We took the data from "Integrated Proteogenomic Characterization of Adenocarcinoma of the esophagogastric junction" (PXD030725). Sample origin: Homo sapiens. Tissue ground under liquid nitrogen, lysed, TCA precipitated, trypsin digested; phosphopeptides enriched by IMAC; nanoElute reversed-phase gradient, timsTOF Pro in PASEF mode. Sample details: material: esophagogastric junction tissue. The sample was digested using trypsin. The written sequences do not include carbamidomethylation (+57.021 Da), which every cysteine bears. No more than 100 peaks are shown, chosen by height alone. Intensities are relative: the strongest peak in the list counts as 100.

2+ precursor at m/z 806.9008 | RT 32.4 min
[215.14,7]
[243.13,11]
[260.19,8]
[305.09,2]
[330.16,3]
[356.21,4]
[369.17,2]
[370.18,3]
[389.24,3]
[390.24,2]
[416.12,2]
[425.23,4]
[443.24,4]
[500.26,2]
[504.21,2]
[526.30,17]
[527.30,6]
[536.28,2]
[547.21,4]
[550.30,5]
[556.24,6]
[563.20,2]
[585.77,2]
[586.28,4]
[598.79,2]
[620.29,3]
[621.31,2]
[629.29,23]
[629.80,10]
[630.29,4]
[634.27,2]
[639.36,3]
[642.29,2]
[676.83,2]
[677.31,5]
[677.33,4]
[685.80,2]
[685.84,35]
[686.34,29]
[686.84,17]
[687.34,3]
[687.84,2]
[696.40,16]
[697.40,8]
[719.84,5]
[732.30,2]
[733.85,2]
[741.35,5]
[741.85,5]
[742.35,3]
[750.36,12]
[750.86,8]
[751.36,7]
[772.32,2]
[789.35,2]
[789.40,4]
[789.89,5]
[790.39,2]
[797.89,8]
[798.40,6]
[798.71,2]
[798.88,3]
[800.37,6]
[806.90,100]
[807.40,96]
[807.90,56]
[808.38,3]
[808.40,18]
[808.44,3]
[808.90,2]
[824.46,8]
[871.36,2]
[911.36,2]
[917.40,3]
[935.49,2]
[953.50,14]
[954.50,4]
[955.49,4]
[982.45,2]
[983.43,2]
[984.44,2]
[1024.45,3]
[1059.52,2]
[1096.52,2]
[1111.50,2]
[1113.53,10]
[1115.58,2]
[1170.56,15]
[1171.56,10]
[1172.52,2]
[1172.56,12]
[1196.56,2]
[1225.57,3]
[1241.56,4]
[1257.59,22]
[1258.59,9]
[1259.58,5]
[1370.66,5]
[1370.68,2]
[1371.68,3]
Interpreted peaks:
mz,ion
260.19,y2
389.24,y3
526.30,y4
696.40,y6
824.46,y7
953.50,y8
1113.53,y9
1170.56,y10
585.77,y10^2
1257.59,y11
629.29,y11^2
1370.68,y12
685.84,y12^2
750.36,y13^2
243.13,b2
356.21,b3
443.24,b4
500.26,b5
789.35,b7
917.40,b8
677.31,b12^2
733.85,b13^2
935.49,y8-18
1096.52,y9-17
620.29,y11-18^2
676.83,y12-18^2
677.33,y12-17^2
741.35,y13-18^2
425.23,b4-18
642.29,b6-18
215.14,a2
797.89,precursor-18^2
806.90,precursor^2
305.09,SGC internal
527.30,y4 M+1
629.80,y11^2 M+1
686.34,y12^2 M+1
686.84,y12^2 M+2
687.34,y12^2 M+3
697.40,y6 M+1
741.85,y13-18^2 M+1
742.35,y13-18^2 M+2
750.86,y13^2 M+1
751.36,y13^2 M+2
798.40,precursor-18^2 M+1
807.40,precursor^2 M+1
807.90,precursor^2 M+2
808.40,precursor^2 M+3
954.50,y8 M+1
1171.56,y10 M+1
1172.56,y10 M+2
1258.59,y11 M+1
1259.58,y11 M+2
Peptide call: LELSGCEQGLHEIK
Confidence: 99%
Modified residues: only the fixed ones
Chemical formula: C68H113N19O24S
Theoretical neutral mass: 1611.7927 Da
Taxon: Homo sapiens
Residues the ladder does not order: G9-L10